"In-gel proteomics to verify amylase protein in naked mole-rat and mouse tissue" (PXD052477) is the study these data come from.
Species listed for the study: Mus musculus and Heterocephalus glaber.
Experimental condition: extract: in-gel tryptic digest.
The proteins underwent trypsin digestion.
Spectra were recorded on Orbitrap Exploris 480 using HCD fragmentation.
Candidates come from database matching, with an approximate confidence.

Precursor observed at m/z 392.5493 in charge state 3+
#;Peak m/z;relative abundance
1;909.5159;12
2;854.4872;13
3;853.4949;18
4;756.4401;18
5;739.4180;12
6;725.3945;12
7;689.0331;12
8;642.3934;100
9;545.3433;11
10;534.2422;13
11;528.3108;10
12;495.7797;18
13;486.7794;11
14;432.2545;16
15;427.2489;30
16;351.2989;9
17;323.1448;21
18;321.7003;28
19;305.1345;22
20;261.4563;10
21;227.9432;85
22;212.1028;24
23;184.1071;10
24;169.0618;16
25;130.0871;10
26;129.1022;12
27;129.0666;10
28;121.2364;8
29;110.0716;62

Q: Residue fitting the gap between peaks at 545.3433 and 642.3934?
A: It works out to 97.0501, which fits proline (P) (residue mass 97.0528).

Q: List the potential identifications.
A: GQHPNPLREK
ID confidence: 99%

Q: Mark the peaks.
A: immonium H = 110.0716 | y1-H2O = 129.1022 | y1-NH3 = 130.0871 | b2-NH3 = 169.0618 | internal PN-CO = 184.1071 | internal PN = 212.1028 | b3-H2O = 305.1345 | y5++ = 321.7003 | b3 = 323.1448 | y7++ = 427.2489 | y3 = 432.2545 | y8-H2O++ = 486.7794 | y8++ = 495.7797 | y4-NH3 = 528.3108 | b5 = 534.2422 | y4 = 545.3433 | y5 = 642.3934 | y6-NH3 = 739.4180 | y6 = 756.4401 | y7 = 853.4949